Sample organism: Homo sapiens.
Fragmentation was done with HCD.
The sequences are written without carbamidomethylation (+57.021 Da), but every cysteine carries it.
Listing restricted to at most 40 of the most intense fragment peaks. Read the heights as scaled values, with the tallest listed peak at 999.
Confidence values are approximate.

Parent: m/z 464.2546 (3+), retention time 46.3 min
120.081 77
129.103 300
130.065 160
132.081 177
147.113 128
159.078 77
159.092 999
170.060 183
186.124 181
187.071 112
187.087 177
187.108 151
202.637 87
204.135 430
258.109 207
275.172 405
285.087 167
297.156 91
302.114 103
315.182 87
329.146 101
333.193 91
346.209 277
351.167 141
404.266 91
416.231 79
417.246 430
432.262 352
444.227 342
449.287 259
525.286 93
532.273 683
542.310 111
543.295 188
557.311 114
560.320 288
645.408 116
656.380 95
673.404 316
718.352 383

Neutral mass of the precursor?
1389.742 Da, from (m/z − 1.00728) × 3.

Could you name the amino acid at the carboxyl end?
Lysine (K)

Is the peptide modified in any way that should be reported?
Nope.

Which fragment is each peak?
120.081 = imm. F | 129.103 = y1-H2O | 147.113 = y1 | 159.078 = int DA-CO | 159.092 = imm. W | 186.124 = b2 | 187.071 = int DA | 187.108 = y2-NH3 | 204.135 = y2 | 258.109 = int DAA | 275.172 = y3 | 302.114 = int WD | 315.182 = b3-H2O | 329.146 = int DAAA | 333.193 = b3 | 346.209 = y4 | 351.167 = y7-NH3++ | 404.266 = a4 | 417.246 = y5 | 432.262 = b4 | 532.273 = y6 | 542.310 = b5-H2O | 543.295 = b5-NH3 | 560.320 = b5 | 645.408 = a6 | 656.380 = b6-NH3 | 673.404 = b6 | 718.352 = y7

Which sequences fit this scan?
KGFVQIWDAAAGK (near certain, 99%)

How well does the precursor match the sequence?
Theoretical m/z 464.2541; mass error +1.1 ppm.

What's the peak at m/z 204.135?
Peak m/z 204.135 -> y2: the last 2 residues (GK), charge 1+.

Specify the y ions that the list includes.
y1, y2, y3, y4, y5, y6 and y7.

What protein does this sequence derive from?
Fizzy-related protein homolog (FZR1, Q9UM11), residues 250 to 262.